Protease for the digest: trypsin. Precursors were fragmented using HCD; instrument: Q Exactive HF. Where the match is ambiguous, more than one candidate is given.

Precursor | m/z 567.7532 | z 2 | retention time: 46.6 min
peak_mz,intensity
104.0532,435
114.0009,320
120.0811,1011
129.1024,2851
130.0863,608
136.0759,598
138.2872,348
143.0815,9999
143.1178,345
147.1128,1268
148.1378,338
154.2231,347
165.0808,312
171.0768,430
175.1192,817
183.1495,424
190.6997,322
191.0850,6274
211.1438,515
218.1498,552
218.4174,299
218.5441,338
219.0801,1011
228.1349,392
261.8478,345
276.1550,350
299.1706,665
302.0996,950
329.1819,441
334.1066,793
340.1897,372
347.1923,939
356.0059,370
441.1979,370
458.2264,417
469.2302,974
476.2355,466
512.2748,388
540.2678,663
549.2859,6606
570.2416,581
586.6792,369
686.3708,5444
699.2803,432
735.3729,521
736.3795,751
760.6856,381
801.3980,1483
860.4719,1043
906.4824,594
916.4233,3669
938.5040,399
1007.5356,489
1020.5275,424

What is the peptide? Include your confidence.
SMDDPLEEAK
Assignment confidence: very high, 99%
Runners-up: none

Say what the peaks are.
* 147.1128 = y1
* 218.1498 = y2
* 347.1923 = y3
* 476.2355 = y4
* 686.3708 = y6
* 801.3980 = y7
* 916.4233 = y8
* 219.0801 = b2
* 334.1066 = b3
* 129.1024 = y1-H2O
* 130.0863 = y1-NH3
* 329.1819 = y3-H2O
* 458.2264 = y4-H2O
* 191.0850 = a2
* 441.1979 = int. DDPL
* 469.2302 = int. PLEE
* 540.2678 = int. PLEEA
* 104.0532 = immonium M

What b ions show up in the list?
b2 and b3.

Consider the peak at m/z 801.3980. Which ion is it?
The peak at m/z 801.3980 comes from y7, that is, the last 7 residues (DPLEEAK), charge 1+.